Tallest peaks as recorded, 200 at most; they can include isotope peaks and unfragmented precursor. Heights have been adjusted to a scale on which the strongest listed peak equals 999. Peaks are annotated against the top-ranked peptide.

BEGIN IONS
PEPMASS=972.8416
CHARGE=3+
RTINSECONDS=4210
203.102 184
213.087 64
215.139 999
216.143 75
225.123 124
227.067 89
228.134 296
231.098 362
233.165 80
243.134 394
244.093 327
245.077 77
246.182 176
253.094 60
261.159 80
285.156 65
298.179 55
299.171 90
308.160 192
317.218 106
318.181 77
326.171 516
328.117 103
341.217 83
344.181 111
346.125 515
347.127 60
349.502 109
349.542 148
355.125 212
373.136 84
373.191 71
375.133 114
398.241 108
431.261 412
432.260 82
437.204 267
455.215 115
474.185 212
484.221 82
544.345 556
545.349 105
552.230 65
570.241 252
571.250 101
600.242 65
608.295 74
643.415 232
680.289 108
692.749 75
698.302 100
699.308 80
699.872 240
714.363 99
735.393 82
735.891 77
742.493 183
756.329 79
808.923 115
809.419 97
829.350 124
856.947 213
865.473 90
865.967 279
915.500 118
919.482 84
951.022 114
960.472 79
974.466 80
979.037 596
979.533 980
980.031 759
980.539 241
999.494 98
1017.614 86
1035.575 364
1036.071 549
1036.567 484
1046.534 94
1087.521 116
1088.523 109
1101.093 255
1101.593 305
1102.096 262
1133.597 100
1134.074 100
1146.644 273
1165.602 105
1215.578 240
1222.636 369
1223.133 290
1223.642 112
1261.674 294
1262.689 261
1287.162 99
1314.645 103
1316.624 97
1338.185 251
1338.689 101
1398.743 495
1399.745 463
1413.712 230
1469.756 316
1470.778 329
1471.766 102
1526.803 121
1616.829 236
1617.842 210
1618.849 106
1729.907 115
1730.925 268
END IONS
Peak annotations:
| m/z | ion |
|---|---|
| 215.14 | a2 |
| 979.53 | y18++ isotope |
| 980.03 | y18++ 2nd isotope |
| 979.04 | y18++ |
| 544.35 | y5 |
| 1036.07 | y19++ isotope |
| 326.17 | b3-H2O |
| 346.13 | int(TED) |
| 1398.74 | y12 |
| 1036.57 | y19++ 2nd isotope |
| 1399.75 | y12 isotope |
| 431.26 | y4 |
| 243.13 | b2 |
| 1222.64 | y22++ |
| 1035.58 | y19++ |
| 231.10 | int(TE) |
| 244.09 | int(DQ) |
| 1469.76 | y13 |
| 1101.59 | y20++ isotope |
| 228.13 | int(QV) |
| 1261.67 | y11 |
| 1223.13 | y22++ isotope |
| 1146.64 | y10 |
| 1102.10 | y20++ 2nd isotope |
| 1101.09 | y20++ |
| 570.24 | b5-H2O |
| 980.54 | y18++ 3rd isotope |
| 699.87 | y12++ |
| 1616.83 | y14 |
| 643.42 | y6 |
| 856.95 | y15-NH3++ |
| 474.19 | int(TEDQ) |
| 355.13 | int(EDQ-H2O) |
| 1617.84 | y14 isotope |
| 203.10 | int(TE-CO) |
| 742.49 | y7 |
| 246.18 | y2 |
| 829.35 | b7-H2O |
| 225.12 | b2-H2O |
| 1729.91 | y15 |
| 455.22 | b4-H2O |
| 808.92 | y14++ |
| 375.13 | int(DQM) |
| 1223.64 | y22++ 2nd isotope |
| 344.18 | b3 |
| 398.24 | int(VINA) |
| 317.22 | y3 |
| 1618.85 | y14 2nd isotope |
| 545.35 | y5 isotope |
| 328.12 | int(TED-H2O) |
| 571.25 | b5-H2O isotope |
| 698.30 | b6-H2O |
| 1287.16 | y23++ |
| 809.42 | y14++ isotope |
| 299.17 | int(INA) |
| 865.47 | y15++ |
| 227.07 | int(ED-H2O) |
| 1017.61 | y9 |
| 373.14 | int(EDQ) |
| 341.22 | int(LGAV) |
| 735.39 | y13++ |
| 233.17 | int(LF-CO) |
| 261.16 | int(LF) |
| 699.31 | b6-H2O isotope |
| 245.08 | int(ED) |
| 735.89 | y13++ isotope |
| 216.14 | a2 isotope |
| 373.19 | int(QML) |
| 285.16 | int(NAV) |
| 213.09 | int(TE-H2O) |
| 253.09 | int(HD) |
| 347.13 | int(TED) isotope |
Sequence: ELTEDQMLGAVLFAHDEFQVVINAVK
Estimated confidence: confident
Mods: none
Calculated mass: 2915.4739 Da
Share of listed intensity explained: 77%
Bonds covered: 19 of 25
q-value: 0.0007
Observed mass: 2915.503 Da
Stretches of unproven order: E1-L2, D5-Q6, G9-V11, F18-Q19, V25-K26

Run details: Digestion was done with trypsin. The instrument used was Q Exactive.